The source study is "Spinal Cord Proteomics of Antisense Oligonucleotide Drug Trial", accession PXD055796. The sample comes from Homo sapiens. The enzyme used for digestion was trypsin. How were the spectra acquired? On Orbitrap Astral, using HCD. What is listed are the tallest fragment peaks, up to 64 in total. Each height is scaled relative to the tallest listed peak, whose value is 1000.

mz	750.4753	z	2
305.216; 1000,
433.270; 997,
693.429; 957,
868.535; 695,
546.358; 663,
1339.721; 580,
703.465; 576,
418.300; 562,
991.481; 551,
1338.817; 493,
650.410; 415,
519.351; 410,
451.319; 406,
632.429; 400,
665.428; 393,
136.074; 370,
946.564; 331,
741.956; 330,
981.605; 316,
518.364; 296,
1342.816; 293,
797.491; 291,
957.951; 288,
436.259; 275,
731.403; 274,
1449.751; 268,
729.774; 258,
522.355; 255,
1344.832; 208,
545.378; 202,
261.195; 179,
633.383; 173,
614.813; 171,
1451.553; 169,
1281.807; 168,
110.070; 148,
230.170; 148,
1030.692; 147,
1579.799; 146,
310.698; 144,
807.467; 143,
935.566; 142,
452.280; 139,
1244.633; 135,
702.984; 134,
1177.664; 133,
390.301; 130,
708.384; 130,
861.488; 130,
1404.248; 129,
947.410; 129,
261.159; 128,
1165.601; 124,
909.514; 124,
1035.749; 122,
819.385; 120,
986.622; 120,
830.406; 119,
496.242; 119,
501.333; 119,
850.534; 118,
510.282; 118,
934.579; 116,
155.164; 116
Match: [+304.2071]-LTIAFQAK[+304.2071] [very strong, 99%]
PTMs: a TMTpro tag on the N-terminus and a TMTpro tag on K8
Calculated monoisotopic mass: 1498.9368 Da
Precursor mass error: -0.5 ppm
Share of listed intensity explained: 34%
Backbone bonds with an ion: 7 of 7
Neutral mass: 1498.936 Da
Annotation:
ion	m/z
whole tag	305.216
a1+	390.301
b1+	418.300
y1+	451.319
b2-H2O+	501.333
b2+	519.351
y2+	522.355
b3+	632.429
y3-NH3+	633.383
y3+	650.410
b4+	703.465
p-NH3++	741.956
y4+	797.491
b5+	850.534
y5+	868.535
y6+	981.605